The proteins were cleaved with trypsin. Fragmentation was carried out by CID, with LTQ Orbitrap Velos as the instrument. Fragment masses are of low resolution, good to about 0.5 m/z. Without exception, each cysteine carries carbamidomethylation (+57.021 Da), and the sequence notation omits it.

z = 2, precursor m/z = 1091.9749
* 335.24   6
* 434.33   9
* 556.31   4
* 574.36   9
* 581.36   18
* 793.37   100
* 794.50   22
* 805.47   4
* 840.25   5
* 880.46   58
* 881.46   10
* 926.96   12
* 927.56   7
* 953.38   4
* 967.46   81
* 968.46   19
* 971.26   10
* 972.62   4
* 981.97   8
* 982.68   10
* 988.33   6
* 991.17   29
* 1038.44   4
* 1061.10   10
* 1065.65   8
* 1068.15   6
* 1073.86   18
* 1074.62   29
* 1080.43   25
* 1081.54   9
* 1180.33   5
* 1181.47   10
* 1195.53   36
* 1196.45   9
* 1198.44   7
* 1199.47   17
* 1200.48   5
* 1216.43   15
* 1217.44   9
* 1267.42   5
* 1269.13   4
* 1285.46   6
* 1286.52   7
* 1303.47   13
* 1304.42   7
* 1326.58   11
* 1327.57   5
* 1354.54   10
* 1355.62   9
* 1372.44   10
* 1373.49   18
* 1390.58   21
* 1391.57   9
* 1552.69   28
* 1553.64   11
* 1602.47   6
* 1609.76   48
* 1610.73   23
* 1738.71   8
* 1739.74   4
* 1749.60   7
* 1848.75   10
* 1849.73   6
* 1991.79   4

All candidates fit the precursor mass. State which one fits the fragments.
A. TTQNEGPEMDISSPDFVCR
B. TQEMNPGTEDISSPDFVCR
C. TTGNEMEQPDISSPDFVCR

The answer is A.

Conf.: 99%
Ions assigned: y2+ 335.24, y3+ 434.33, y4+ 581.36, y6+ 793.37, y7+ 880.46, y8+ 967.46, y9+ 1080.43, y10+ 1195.53, y11+ 1326.58, y13+ 1552.69, y14+ 1609.76, y14++ 805.47, y15+ 1738.71, y16++ 926.96, y17++ 991.17, b5+ 574.36, b9+ 988.33, b11+ 1216.43, b12+ 1303.47, b13+ 1390.58, b16+ 1749.60, b17+ 1848.75, y17-H2O++ 981.97, b5-H2O+ 556.31, b8-NH3+ 840.25, b11-H2O+ 1198.44, b11-NH3+ 1199.47, b12-H2O+ 1285.46, b12-NH3+ 1286.52, b13-NH3+ 1373.49, b18-NH3+ 1991.79, y6+ isotope 794.50, y7+ isotope 881.46, y8+ isotope 968.46, y9+ isotope 1081.54, y10+ isotope 1196.45, b11-NH3+ isotope 1200.48, b11+ isotope 1217.44, b12+ isotope 1304.42, y11+ isotope 1327.57, b13+ isotope 1391.57, y13+ isotope 1553.64, y14+ isotope 1610.73, y15+ isotope 1739.74, b17+ isotope 1849.73